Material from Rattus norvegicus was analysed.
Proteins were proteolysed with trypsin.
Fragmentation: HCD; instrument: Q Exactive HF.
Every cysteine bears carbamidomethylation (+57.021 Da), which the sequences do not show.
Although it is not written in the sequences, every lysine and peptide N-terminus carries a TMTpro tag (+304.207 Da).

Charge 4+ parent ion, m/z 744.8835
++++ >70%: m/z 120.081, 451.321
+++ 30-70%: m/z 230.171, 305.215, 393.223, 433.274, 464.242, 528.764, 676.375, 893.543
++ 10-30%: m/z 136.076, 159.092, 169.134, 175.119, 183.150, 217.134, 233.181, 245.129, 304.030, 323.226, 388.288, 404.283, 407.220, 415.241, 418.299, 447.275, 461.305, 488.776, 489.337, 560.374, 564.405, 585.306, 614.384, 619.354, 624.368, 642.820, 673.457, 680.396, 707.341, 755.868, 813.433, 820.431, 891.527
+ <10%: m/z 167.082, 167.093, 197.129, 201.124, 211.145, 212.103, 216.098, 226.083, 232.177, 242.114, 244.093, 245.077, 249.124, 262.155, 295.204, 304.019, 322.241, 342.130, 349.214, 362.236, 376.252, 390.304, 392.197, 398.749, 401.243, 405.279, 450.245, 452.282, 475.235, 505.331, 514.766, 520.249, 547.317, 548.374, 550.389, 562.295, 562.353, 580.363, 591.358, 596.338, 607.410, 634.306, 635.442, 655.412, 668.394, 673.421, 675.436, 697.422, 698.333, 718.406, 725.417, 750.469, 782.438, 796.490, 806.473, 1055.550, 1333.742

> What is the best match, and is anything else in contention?
QWGHNELDEPFFTNPVM[Oxidation]YK (high)

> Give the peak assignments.
y1 (451.321), y2 (614.384), b1 (433.274), b2 (619.354), b3 (676.375), b4 (813.433), b4++ (407.220), b5++ (464.242), b6++ (528.764), b7++ (585.306), b8++ (642.820), b9++ (707.341), b10++ (755.868), y3-CH4SO (697.422), y4-CH4SO (796.490), y5-CH4SO (893.543), b6-NH3++ (520.249), b8-NH3++ (634.306), b9-H2O++ (698.333), a1 (405.279), a2 (591.358), int(DEP) (342.130), int(PFF) (392.197), imm F (120.081), imm Y (136.076), imm W (159.092), cleaved tag (305.215)

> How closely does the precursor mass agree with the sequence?
Since the calculated m/z is 744.8766, the error works out to +9.3 ppm.

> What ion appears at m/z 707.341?
Ion b9++ is the peak at m/z 707.341: the first 9 residues (QWGHNELDE), charge 2+.

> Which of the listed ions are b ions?
b1, b2, b3, b4, b5, b6, b7, b8, b9 and b10.

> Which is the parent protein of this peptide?
2-oxoadipate dehydrogenase complex component E1 (Dhtkd1, Q4KLP0), residues 432 to 450 (not unique: other genes encoding it, 1).